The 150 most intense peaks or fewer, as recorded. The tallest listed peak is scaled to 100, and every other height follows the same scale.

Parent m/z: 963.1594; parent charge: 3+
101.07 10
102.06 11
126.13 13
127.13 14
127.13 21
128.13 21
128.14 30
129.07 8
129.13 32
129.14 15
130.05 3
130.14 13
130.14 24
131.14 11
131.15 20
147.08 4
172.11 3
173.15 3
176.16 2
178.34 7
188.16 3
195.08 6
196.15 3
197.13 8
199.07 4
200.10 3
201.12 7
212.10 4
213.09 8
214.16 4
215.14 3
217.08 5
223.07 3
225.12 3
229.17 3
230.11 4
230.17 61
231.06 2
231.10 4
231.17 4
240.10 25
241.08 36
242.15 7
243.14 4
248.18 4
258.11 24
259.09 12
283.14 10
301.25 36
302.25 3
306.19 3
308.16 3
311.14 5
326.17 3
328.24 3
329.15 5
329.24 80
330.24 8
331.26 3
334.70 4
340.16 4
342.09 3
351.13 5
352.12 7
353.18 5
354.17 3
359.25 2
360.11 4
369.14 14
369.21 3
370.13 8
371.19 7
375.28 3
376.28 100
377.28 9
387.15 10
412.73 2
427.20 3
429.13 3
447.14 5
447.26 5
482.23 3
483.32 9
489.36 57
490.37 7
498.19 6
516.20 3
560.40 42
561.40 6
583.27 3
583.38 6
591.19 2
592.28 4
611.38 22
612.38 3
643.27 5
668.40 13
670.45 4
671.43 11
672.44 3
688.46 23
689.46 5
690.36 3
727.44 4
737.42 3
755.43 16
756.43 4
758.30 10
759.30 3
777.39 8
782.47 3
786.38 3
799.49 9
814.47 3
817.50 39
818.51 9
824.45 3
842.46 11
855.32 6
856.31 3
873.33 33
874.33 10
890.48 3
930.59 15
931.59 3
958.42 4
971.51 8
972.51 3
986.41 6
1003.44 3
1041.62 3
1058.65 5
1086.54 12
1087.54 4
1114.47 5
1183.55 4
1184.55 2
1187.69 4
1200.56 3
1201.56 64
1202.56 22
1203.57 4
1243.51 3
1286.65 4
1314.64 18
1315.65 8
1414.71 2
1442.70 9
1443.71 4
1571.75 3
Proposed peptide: (+229.16)-VPGQGSSEDDLQEEEQIEQAIK(+229.16)
Confidence: 99%
PTMs: a TMT 6/10/11-plex tag on the N-terminus and a TMT 6/10/11-plex tag on K22
Elemental formula: C116[13C]8H201N29[15N]2O47
Theoretical neutral mass: 2886.4500 Da
Precursor error: +2.2 ppm
Bond coverage: 20 of 21
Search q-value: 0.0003
Protein: Secretogranin-2 (SCG2, P13521)
Protein positions: 527-548
Observed mass: 2886.456 Da
Identified fragments: {"101.07": "immonium Q", "102.06": "immonium E", "126.13": "tag reporter", "127.13": "tag reporter", "127.13": "tag reporter", "128.13": "tag reporter", "128.14": "tag reporter", "129.13": "tag reporter", "129.14": "tag reporter", "130.14": "tag reporter", "130.14": "tag reporter", "131.14": "tag reporter", "131.15": "tag reporter", "172.11": "internal-QA-CO", "199.07": "internal-SE-H2O", "200.10": "internal-QA", "214.16": "internal-LQ-CO", "215.14": "internal-IE-CO", "217.08": "internal-SE", "225.12": "internal-IE-H2O", "230.11": "internal-QE-CO", "230.17": "cleaved tag", "231.06": "internal-DD", "231.10": "internal-EE-CO", "231.17": "cleaved tag isotope", "240.10": "internal-QE-H2O", "241.08": "internal-EE-H2O", "242.15": "internal-LQ", "243.14": "internal-IE", "258.11": "internal-QE", "259.09": "internal-EE", "283.14": "internal-PGQ", "301.25": "a1", "302.25": "a1 isotope", "311.14": "internal-EQA-H2O", "329.15": "internal-EQA", "329.24": "b1", "330.24": "b1 isotope", "340.16": "internal-PGQG", "342.09": "internal-EDD-H2O", "353.18": "internal-LQE-H2O", "359.25": "y1-NH3", "360.11": "internal-EDD", "369.14": "internal-QEE-H2O", "371.19": "internal-LQE", "376.28": "y1", "377.28": "y1 isotope", "387.15": "internal-QEE", "427.20": "internal-PGQGS", "447.14": "internal-SEDD", "483.32": "b3", "489.36": "y2", "490.37": "y2 isotope", "516.20": "internal-QEEE", "560.40": "y3", "561.40": "y3 isotope", "583.38": "a4", "611.38": "b4", "612.38": "b4 isotope", "668.40": "b5", "670.45": "y4-H2O", "671.43": "y4-NH3", "672.44": "y4-NH3 isotope", "688.46": "y4", "689.46": "y4 isotope", "727.44": "a6", "737.42": "b6-H2O", "755.43": "b6", "756.43": "b6 isotope", "799.49": "y5-H2O", "814.47": "a7", "817.50": "y5", "818.51": "y5 isotope", "824.45": "b7-H2O", "842.46": "b7", "930.59": "y6", "931.59": "y6 isotope", "971.51": "b8", "972.51": "b8 isotope", "1041.62": "y7-NH3", "1058.65": "y7", "1086.54": "b9", "1087.54": "b9 isotope", "1183.55": "b10-H2O", "1184.55": "b10-H2O isotope", "1187.69": "y8", "1201.56": "b10", "1202.56": "b10 isotope", "1203.57": "b10 2nd isotope", "1286.65": "a11", "1314.64": "b11", "1315.65": "b11 isotope", "1414.71": "a12", "1442.70": "b12", "1443.71": "b12 isotope", "1571.75": "b13"}

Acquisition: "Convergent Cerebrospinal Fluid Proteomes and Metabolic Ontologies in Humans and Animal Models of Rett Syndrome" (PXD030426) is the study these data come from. Species in the dataset: Homo sapiens and Rattus norvegicus. Digestion was done with trypsin. MS2 spectra: HCD, acquired on Orbitrap Fusion Lumos.